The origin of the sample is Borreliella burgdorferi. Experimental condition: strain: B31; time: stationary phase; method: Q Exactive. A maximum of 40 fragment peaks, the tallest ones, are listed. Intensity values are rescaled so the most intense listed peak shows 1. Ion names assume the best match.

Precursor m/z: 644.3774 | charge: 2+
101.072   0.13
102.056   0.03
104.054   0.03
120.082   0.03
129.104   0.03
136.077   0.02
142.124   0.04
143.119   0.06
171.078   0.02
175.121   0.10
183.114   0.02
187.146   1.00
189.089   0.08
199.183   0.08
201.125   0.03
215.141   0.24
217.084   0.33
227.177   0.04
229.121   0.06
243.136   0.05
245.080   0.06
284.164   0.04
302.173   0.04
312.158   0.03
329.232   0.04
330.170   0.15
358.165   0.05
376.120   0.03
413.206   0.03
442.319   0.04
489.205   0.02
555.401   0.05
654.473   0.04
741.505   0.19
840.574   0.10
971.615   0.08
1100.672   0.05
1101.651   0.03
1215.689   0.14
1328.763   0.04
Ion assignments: none made
Rank 1: unidentified
Observed mass: 1286.740 Da